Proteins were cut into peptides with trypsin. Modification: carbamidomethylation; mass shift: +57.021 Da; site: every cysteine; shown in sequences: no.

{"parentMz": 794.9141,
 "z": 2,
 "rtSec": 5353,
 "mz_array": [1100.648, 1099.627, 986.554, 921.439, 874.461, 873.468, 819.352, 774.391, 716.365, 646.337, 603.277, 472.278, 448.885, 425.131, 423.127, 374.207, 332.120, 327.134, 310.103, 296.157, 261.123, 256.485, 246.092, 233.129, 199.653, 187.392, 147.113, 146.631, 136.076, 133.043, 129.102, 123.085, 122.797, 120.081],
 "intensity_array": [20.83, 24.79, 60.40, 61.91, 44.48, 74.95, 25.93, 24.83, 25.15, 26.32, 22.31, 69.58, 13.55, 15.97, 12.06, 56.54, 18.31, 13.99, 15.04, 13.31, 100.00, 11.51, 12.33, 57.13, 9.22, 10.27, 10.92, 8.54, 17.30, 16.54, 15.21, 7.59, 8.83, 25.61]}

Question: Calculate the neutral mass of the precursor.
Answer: Subtract 1.00728 from the m/z and multiply the result by 2: 1587.814 Da.

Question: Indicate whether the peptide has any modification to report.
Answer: The answer is no.

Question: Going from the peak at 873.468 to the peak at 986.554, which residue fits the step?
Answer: The interval measures 113.086 and matches leucine or isoleucine (L/I), residue mass 113.084.

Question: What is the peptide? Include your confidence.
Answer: NDPYLLVQSSPLDK, probability 0.99

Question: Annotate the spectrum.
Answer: y1 = 147.113; y4 = 472.278; y6 = 646.337; y7 = 774.391; y8 = 873.468; y9 = 986.554; y10 = 1099.627; b3 = 327.134; b5 = 603.277; b6 = 716.365; y1-H2O = 129.102; b3-NH3 = 310.103; int(PY-CO) = 233.129; int(PY) = 261.123; int(PYL) = 374.207; immonium Y = 136.076

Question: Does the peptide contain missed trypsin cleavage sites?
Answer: Missed cleavages: none.

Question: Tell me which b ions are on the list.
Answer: b3, b5 and b6.